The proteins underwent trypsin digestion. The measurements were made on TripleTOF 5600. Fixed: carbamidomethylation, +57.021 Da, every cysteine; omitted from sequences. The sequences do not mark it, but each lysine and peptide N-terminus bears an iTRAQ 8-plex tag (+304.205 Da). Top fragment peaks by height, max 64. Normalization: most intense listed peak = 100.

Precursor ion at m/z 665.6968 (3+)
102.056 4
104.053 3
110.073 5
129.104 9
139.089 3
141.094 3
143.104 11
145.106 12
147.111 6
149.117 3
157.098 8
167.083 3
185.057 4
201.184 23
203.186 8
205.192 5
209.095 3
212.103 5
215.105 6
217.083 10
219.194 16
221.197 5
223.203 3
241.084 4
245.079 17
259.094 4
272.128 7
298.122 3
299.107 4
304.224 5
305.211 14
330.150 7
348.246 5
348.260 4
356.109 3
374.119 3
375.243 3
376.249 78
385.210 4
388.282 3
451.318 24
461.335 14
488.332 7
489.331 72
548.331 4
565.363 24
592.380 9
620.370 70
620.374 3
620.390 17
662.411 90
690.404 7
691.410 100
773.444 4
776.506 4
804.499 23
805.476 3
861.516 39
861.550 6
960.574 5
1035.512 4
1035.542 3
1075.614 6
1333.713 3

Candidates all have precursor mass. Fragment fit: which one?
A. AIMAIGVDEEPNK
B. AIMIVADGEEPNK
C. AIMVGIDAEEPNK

A; AIMAIGVDEEPNK.

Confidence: secure, 99%
Peak annotations: immonium E at 102.056 | immonium M at 104.053 | int. GV-28 at 129.104 | int. GV at 157.098 | int. PN at 212.103 | int. VD at 215.105 | int. EE-18 at 241.084 | int. EE at 259.094 | tag ion at 305.211 | a1 at 348.260 | int. DEE-18 at 356.109 | int. DEE at 374.119 | b1 at 376.249 | int. IGVD at 385.210 | y1 at 451.318 | a2 at 461.335 | b2 at 489.331 | y2-17 at 548.331 | y2 at 565.363 | a3 at 592.380 | b3 at 620.374 | y3 at 662.411 | b4 at 691.410 | y4-18 at 773.444 | b5 at 804.499 | b6 at 861.516 | b7 at 960.574 | y6 at 1035.512 | b8 at 1075.614 | b10 at 1333.713